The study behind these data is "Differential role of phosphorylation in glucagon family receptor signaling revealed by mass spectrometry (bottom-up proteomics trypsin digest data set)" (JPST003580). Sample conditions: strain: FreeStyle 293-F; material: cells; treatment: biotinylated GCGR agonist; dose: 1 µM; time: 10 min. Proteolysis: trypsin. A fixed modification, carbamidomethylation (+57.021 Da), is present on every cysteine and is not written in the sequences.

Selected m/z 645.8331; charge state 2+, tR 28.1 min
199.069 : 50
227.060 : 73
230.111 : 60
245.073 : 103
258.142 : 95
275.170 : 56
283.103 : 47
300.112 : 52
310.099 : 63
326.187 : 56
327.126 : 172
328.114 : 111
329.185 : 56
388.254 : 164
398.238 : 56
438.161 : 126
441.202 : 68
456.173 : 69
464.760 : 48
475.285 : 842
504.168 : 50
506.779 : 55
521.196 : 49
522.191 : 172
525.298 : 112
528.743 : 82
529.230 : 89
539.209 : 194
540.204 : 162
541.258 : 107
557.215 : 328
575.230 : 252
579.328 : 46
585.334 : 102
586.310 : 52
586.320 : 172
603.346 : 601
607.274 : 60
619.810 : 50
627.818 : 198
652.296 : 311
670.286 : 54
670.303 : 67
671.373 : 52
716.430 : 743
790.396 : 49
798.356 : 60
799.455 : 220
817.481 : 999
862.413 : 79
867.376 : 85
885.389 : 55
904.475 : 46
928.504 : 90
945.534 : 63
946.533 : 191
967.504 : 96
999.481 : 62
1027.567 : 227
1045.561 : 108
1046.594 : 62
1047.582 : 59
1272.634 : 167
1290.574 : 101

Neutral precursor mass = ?
First m/z − 1.00728, then × 2: 1289.652 Da.

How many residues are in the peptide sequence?
Number of residues: 11.

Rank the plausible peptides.
EDTQTLQSLQK (high)

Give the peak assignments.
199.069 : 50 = none
227.060 : 73 = none
230.111 : 60 = int TQ
245.073 : 103 = b2
258.142 : 95 = y2-NH3
275.170 : 56 = y2
283.103 : 47 = none
300.112 : 52 = none
310.099 : 63 = none
326.187 : 56 = none
327.126 : 172 = none
328.114 : 111 = b3-H2O
329.185 : 56 = none
388.254 : 164 = y3
398.238 : 56 = none
438.161 : 126 = none
441.202 : 68 = none
456.173 : 69 = b4-H2O
464.760 : 48 = y8-NH3++
475.285 : 842 = y4
504.168 : 50 = none
506.779 : 55 = none
521.196 : 49 = none
522.191 : 172 = none
525.298 : 112 = none
528.743 : 82 = none
529.230 : 89 = none
539.209 : 194 = none
540.204 : 162 = none
541.258 : 107 = none
557.215 : 328 = b5-H2O
575.230 : 252 = b5
579.328 : 46 = none
585.334 : 102 = y5-H2O
586.310 : 52 = none
586.320 : 172 = y5-NH3
603.346 : 601 = y5
607.274 : 60 = none
619.810 : 50 = none
627.818 : 198 = none
652.296 : 311 = none
670.286 : 54 = none
670.303 : 67 = b6-H2O
671.373 : 52 = none
716.430 : 743 = y6
790.396 : 49 = none
798.356 : 60 = b7-H2O
799.455 : 220 = y7-H2O
817.481 : 999 = y7
862.413 : 79 = none
867.376 : 85 = none
885.389 : 55 = b8-H2O
904.475 : 46 = none
928.504 : 90 = y8-NH3
945.534 : 63 = y8
946.533 : 191 = none
967.504 : 96 = none
999.481 : 62 = none
1027.567 : 227 = none
1045.561 : 108 = none
1046.594 : 62 = y9
1047.582 : 59 = none
1272.634 : 167 = none
1290.574 : 101 = none

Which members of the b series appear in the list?
b2 and b5.

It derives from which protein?
Nestin (NES, P48681), residues 620 to 630.

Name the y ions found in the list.
y2, y3, y4, y5, y6, y7, y8 and y9.

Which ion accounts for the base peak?
Peak at m/z 817.481, assigned y7: the last 7 residues (TLQSLQK), charge 1+.